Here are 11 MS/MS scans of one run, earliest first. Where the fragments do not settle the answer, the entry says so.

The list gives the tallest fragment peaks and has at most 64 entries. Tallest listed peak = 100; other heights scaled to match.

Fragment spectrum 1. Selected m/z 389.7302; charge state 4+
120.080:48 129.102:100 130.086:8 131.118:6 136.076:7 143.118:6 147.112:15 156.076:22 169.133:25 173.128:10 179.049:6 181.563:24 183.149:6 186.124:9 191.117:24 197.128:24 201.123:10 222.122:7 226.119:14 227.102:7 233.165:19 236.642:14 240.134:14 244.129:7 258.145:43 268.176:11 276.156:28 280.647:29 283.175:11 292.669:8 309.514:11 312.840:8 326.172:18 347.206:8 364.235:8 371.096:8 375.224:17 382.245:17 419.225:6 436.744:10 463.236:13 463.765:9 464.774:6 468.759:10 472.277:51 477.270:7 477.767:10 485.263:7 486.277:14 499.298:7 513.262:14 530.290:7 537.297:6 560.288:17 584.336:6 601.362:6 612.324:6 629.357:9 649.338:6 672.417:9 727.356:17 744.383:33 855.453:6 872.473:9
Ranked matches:
1) KRMNVDKVIPVEK | 0.99
Modifications: none; Calculated mass: 1554.8916 Da; Mass error: +0.1 ppm; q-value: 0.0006; Organism: Homo sapiens
What each peak is:
  129.102 y1-H2O+
  130.086 y1-NH3+
  147.112 y1+
  236.642 y4++
  258.145 y2-H2O+
  268.176 b2-NH3+
  276.156 y2+
  326.172 int(PVE)
  375.224 y3+
  436.744 b7++
  472.277 y4+
  477.270 b8-H2O++
  477.767 b8-NH3++
  486.277 b8++
  513.262 b4-NH3+
  530.290 b4+
  601.362 a5+
  612.324 b5-NH3+
  629.357 b5+
  727.356 b6-NH3+
  744.383 b6+
  855.453 b7-NH3+
  872.473 b7+

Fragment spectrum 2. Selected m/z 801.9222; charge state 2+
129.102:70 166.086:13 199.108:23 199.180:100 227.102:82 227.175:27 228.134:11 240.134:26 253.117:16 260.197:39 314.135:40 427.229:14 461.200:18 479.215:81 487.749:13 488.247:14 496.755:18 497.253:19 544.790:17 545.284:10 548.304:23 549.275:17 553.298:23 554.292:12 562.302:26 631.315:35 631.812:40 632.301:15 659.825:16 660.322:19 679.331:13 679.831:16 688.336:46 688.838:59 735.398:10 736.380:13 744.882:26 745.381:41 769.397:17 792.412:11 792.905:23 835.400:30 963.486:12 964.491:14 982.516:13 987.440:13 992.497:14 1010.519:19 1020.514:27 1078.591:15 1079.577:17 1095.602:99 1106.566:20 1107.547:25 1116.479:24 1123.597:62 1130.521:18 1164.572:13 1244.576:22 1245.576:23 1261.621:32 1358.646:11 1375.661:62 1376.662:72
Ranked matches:
1) IIGGPGSGKGTQC[+57.0215]EKL with an M+1 precursor | 0.99
Modifications: carbamidomethylation on C13; Calculated mass: 1600.8243 Da; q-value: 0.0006; Organism: Homo sapiens
What each peak is:
  199.180 a2+
  227.175 b2+
  228.134 int(IGG)
  260.197 y2+
  427.229 int(PGSGK)
  549.275 y4+
  631.315 y12++
  631.812 y12++ 13C
  659.825 y13++
  660.322 y13++ 13C
  679.331 y14-H2O++
  679.831 y14-H2O++ 13C
  688.336 y14++
  688.838 y14++ 13C
  744.882 y15++
  745.381 y15++ 13C
  792.412 precursor-H2O++
  792.905 precursor-NH3++
  835.400 y7+
  963.486 y8+
  964.491 y8+ 13C
  1020.514 y9+
  1107.547 y10+
  1164.572 y11+
  1261.621 y12+
  1358.646 y14-NH3+
  1375.661 y14+
  1376.662 y14+ 13C

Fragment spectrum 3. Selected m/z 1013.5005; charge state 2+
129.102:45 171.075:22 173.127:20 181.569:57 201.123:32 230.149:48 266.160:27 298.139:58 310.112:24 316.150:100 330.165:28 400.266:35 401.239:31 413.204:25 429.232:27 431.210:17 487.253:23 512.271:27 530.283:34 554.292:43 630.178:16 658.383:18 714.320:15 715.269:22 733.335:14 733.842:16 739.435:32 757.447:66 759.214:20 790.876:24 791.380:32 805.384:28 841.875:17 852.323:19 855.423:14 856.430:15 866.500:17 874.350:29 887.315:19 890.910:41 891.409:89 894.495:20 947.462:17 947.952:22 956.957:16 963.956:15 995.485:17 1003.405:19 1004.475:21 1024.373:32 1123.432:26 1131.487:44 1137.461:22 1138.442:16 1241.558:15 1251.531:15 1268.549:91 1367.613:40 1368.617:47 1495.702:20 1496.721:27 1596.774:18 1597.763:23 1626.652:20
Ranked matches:
1) VTDLTKVHKEC[+57.0215]C[+57.0215]HGDLL with an M+1 precursor | 0.99
Modifications: carbamidomethylation on C11 and carbamidomethylation on C12; Calculated mass: 2023.9819 Da; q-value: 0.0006; Organism: Bos taurus
What each peak is:
  173.127 a2+
  201.123 b2+
  230.149 int(TK)
  266.160 int(HK)
  298.139 b3-H2O+
  310.112 int(HGD)
  316.150 b3+
  330.165 int(TDL)
  401.239 a4+
  429.232 b4+
  431.210 int(TDLT)
  512.271 b5-H2O+
  530.283 b5+
  554.292 y5+
  658.383 b6+
  714.320 y6+
  739.435 b7-H2O+
  757.447 b7+
  855.423 y14++
  874.350 y7+
  890.910 b15++
  891.409 b15++ 13C
  894.495 b8+
  947.462 b16++
  1003.405 y8+
  1004.475 precursor-NH3++
  1131.487 y9+
  1251.531 y10-NH3+
  1268.549 y10+
  1367.613 y11+
  1368.617 y11+ 13C
  1495.702 y12+
  1596.774 y13+

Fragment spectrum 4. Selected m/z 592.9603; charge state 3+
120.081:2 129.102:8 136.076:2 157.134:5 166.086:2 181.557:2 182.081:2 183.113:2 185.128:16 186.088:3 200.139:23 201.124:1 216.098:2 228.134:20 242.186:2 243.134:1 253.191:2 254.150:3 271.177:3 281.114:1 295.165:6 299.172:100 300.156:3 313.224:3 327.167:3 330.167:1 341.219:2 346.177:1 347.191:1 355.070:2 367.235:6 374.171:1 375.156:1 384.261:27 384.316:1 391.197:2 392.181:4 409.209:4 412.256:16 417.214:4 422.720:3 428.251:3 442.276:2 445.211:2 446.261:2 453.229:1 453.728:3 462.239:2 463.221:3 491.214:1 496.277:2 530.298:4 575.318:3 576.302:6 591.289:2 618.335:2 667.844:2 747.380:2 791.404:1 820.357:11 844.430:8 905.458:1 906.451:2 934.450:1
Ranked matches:
1) RFASENDLPEWKER | 0.90
Modifications: none; Calculated mass: 1775.8591 Da; Mass error: -0.0 ppm; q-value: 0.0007; Organism: Homo sapiens
What each peak is:
  120.081 immonium F
  422.720 y6++
  462.239 b4+
  591.289 b5+
  618.335 y4+
  747.380 y5+
  820.357 b7+
  844.430 y6+

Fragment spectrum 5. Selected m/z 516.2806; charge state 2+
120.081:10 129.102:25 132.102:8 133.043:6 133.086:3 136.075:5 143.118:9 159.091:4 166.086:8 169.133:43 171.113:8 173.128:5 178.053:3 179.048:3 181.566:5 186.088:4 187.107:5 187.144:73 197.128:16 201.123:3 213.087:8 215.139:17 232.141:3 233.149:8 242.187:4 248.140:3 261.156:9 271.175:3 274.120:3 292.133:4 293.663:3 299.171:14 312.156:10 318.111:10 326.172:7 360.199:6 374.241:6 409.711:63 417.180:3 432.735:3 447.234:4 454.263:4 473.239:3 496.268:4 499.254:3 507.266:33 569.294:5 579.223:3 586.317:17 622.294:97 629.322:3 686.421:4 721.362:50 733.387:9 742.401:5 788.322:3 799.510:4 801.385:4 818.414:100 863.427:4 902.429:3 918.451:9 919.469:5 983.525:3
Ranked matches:
1) LGQFPDIKN | 0.90
Modifications: none; Calculated mass: 1030.5447 Da; Mass error: +1.8 ppm; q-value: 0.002; Organism: Homo sapiens
What each peak is:
  120.081 immonium F
  143.118 a2+
  171.113 b2+
  261.156 y2+
  271.175 a3+
  293.663 y5++
  299.171 b3+
  374.241 y3+
  569.294 y5-NH3+
  586.317 y5+
  733.387 y6+

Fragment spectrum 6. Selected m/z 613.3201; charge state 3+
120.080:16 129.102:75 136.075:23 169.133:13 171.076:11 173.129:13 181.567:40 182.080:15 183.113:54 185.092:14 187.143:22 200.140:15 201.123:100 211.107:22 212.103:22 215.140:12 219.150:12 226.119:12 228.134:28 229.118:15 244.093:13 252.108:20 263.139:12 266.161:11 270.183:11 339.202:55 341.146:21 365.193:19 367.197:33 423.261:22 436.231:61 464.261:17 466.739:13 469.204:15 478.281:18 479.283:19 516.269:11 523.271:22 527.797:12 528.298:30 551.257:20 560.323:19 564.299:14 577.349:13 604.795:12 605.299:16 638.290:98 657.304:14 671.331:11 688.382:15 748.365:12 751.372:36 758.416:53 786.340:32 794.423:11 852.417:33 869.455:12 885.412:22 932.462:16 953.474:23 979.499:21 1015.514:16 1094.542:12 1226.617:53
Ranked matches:
1) EVGVLNPNEQPTHKLY | 0.90
Modifications: none; Calculated mass: 1836.9370 Da; Mass error: +0.8 ppm; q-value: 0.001; Organism: Homo sapiens
What each peak is:
  136.075 immonium Y
  182.080 y1+
  201.123 a2+
  211.107 b2-H2O+
  229.118 b2+
  341.146 int(PNE)
  367.197 b4-H2O+
  423.261 y3+
  464.261 int(PTHK)
  469.204 int(PNEQ)
  560.323 y4+
  604.795 y10-H2O++
  605.299 y10-NH3++
  758.416 y6+
  869.455 y7-NH3+
  1015.514 y8+
  1226.617 y10+

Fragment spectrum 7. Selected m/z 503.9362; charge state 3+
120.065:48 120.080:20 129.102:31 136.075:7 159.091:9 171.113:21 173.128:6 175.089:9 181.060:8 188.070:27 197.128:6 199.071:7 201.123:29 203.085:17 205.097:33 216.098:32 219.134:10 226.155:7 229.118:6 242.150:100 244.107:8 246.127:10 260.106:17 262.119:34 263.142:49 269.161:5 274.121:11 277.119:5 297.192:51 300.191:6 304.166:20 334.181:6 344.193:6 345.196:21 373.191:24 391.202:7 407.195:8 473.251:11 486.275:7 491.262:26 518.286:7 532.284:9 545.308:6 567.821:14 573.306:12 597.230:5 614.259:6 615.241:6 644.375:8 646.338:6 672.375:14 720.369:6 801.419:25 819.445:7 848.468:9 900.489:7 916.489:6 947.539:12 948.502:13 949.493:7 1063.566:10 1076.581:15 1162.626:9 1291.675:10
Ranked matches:
1) SQKFPKAEFVEVT | 0.99
Modifications: none; Calculated mass: 1508.7875 Da; Mass error: -0.5 ppm; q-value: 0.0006; Organism: Bos taurus
What each peak is:
  120.065 y1+
  120.080 immonium F
  199.071 b2-NH3+
  201.123 y2-H2O+
  216.098 b2+
  219.134 y2+
  297.192 int(PKA)
  344.193 b3+
  473.251 b4-H2O+
  491.262 b4+
  532.284 b9++
  573.306 b10-NH3++
  646.338 b11++
  672.375 int(PKAEFV)
  916.489 b8+
  1063.566 b9+
  1162.626 b10+
  1291.675 b11+

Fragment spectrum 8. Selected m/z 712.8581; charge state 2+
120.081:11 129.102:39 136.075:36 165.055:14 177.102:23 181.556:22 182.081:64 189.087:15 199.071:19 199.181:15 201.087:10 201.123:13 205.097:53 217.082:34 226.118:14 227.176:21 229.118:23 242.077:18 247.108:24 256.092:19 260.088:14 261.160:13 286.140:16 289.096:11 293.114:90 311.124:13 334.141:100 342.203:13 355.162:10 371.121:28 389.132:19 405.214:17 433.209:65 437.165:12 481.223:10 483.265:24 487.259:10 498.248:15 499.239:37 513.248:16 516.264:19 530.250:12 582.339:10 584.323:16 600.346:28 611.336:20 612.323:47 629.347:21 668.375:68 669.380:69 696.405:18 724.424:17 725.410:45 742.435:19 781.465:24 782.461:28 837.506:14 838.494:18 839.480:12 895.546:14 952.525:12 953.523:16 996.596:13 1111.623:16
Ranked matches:
1) QC[+57.0215]KVILLDGSEY | 0.99
Modifications: carbamidomethylation on C2; Calculated mass: 1423.7017 Da; Mass error: -0.0 ppm; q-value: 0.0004; Organism: Homo sapiens
What each peak is:
  136.075 immonium Y
  182.081 y1+
  242.077 int(DGS-H2O)
  260.088 int(DGS)
  286.140 int(LDG)
  289.096 b2+
  293.114 y2-H2O+
  311.124 y2+
  342.203 int(LLD)
  389.132 int(DGSE)
  437.165 y4-H2O+
  498.248 b4-H2O+
  499.239 b4-NH3+
  516.264 b4+
  611.336 b5-H2O+
  612.323 b5-NH3+
  629.347 b5+
  724.424 b6-H2O+
  725.410 b6-NH3+
  742.435 b6+
  837.506 b7-H2O+
  838.494 b7-NH3+
  952.525 b8-H2O+
  953.523 b8-NH3+

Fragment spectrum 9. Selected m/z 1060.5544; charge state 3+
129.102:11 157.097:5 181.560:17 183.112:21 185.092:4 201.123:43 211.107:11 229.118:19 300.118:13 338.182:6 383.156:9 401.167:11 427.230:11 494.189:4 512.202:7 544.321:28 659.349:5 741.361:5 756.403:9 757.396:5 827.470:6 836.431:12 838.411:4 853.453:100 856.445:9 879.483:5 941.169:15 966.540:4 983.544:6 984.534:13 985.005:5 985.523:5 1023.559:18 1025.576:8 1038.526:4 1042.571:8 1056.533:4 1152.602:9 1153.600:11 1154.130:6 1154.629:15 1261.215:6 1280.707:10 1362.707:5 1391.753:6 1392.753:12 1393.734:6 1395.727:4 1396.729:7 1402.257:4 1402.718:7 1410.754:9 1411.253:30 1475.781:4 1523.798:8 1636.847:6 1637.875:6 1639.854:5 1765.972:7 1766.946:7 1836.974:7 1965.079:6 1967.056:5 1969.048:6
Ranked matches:
1) EVEPSDTIENVKAKIQ[+0.9840]DKEGIPPDQQRL with an M+2 precursor | 0.40
2) EVEPSDTIENVKAKIQDKEGIPPDQQRL with an M+3 precursor | 0.35
3) EVEPSDTIEN[+0.9840]VKAKIQDKEGIPPDQQRL with an M+2 precursor | 0.15
Deamidation and a 13C precursor both add about 1 Da.
What each peak is (best match):
  157.097 int(PS-CO)
  185.092 int(PS)
  201.123 a2+
  211.107 b2-H2O+
  229.118 b2+
  300.118 int(PSD)
  401.167 int(PSDT)
  427.230 y7++
  544.321 y4+
  659.349 y5+
  756.403 y6+
  836.431 y7-NH3+
  853.453 y7+
  966.540 y8+
  1023.559 y9+
  1152.602 y10+
  1153.600 y10+ 13C
  1154.130 y20++
  1154.629 y20++ 13C
  1280.707 y11+
  1395.727 y12+
  1396.729 y12+ 13C
  1410.754 y25++
  1411.253 y25++ 13C
  1523.798 b27++
  1636.847 b15-NH3+
  1637.875 y14+
  1765.972 y15+
  1836.974 y16+
  1965.079 y17+

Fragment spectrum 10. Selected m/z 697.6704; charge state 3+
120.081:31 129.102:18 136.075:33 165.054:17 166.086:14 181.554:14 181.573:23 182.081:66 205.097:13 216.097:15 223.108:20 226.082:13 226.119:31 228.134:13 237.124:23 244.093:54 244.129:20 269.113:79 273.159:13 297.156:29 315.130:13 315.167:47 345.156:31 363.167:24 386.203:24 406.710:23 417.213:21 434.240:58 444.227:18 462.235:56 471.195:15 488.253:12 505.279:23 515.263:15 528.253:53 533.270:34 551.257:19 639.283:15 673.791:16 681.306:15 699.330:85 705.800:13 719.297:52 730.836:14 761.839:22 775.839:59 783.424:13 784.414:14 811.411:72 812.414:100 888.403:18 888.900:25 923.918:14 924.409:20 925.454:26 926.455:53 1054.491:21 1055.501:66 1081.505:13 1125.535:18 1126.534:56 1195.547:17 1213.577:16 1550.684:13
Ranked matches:
1) GFEHPSEVQHEC[+57.0215]IPQAIL | 0.90
Modifications: carbamidomethylation on C12; Calculated mass: 2089.9891 Da; Mass error: +0.1 ppm; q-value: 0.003
What each peak is:
  120.081 immonium F
  205.097 b2+
  471.195 b4+
  639.283 b11++
  719.297 b12++
  775.839 b13++
  888.403 b15++
  888.900 b15++ 13C
  923.918 b16++
  926.455 y8-NH3+
  1550.684 b13+

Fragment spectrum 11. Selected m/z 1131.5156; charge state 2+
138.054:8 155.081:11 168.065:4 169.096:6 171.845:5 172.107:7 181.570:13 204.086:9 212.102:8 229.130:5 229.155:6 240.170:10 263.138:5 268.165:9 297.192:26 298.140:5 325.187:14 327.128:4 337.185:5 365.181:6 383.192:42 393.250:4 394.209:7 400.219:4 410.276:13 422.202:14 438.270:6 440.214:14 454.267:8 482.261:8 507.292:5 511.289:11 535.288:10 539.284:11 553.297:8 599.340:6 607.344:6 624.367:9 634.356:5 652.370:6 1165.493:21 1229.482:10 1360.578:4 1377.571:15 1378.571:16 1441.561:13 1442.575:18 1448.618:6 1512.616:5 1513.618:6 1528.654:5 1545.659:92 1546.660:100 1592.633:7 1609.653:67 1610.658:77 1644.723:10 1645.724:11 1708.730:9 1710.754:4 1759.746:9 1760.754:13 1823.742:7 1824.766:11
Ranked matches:
1) IGPGIDVPAPDM[+15.9949]STGEREMSW with an M+1 precursor | 0.45
2) IGPGIDVPAPDMSTGEREM[+15.9949]SW with an M+1 precursor | 0.40
The fragments leave the site open.
Organism: Homo sapiens
What each peak is (best match):
  212.102 int(GPG)
  240.170 a3+
  268.165 b3+
  297.192 a4+
  325.187 b4+
  383.192 int(PGID)
  410.276 a5+
  438.270 b5+
  482.261 int(PGIDV)
  535.288 b6-H2O+
  553.297 b6+
  624.367 a7+
  634.356 b7-H2O+
  652.370 b7+
  1165.493 y10-CH4SO+
  1229.482 y10+
  1377.571 y12-CH4SO+
  1378.571 y12-CH4SO+ 13C
  1441.561 y12+
  1442.575 y12+ 13C
  1512.616 y13+
  1513.618 y13+ 13C
  1545.659 y14-CH4SO+
  1546.660 y14-CH4SO+ 13C
  1592.633 y14-NH3+
  1609.653 y14+
  1610.658 y14+ 13C
  1644.723 y15-CH4SO+
  1645.724 y15-CH4SO+ 13C
  1708.730 y15+
  1759.746 y16-CH4SO+
  1760.754 y16-CH4SO+ 13C
  1823.742 y16+

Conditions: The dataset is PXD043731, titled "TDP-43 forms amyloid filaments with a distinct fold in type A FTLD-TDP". The sample was taken from Homo sapiens. The study determines cryo-EM structures of assembled TDP-43 filaments from prefrontal cortex of individuals with type A FTLD-TDP. Mass spectrometry of the sarkosyl-insoluble, pronase-treated filament fraction was used to identify post-translational modifications of assembled TDP-43. The two runs are STAGE-tip fractions of chymotryptic digests; there is no control group. Digestion was done with chymotrypsin. Run on Orbitrap Eclipse, fragmented with HCD.